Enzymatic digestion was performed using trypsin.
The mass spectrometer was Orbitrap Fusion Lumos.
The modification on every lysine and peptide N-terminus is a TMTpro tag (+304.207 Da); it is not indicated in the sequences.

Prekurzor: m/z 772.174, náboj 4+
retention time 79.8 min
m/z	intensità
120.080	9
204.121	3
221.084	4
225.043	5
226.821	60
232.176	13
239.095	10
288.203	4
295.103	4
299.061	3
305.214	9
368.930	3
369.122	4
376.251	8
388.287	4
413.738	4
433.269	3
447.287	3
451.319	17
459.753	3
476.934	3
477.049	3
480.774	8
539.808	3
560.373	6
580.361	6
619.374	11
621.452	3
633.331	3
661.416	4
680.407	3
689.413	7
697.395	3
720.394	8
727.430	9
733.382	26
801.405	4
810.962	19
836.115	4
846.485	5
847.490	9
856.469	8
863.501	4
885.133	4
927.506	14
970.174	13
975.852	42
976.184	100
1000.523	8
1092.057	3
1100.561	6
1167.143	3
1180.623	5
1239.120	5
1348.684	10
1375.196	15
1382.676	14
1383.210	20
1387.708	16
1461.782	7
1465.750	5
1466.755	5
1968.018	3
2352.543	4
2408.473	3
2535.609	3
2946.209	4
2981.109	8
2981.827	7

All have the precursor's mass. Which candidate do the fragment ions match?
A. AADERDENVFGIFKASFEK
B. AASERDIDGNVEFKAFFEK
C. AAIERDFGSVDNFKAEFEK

AAIERDFGSVDNFKAEFEK, candidate C. Matches (b and y ions) = 6 for A, 7 for B and 16 for C.

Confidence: confident, 99%
Peak assignments:
- 451.319: y1
- 580.361: y2
- 727.430: y3
- 856.469: y4
- 927.506: y5
- 680.407: y6++
- 810.962: y8++
- 376.251: b1
- 447.287: b2
- 560.373: b3
- 689.413: b4
- 480.774: b6++
- 1465.750: b11
- 733.382: b11++
- 720.394: b14+++
- 836.115: b17+++
- 661.416: a4
- 120.080: Imm-F
- 305.214: intact tag
- 1466.755: b11 M+1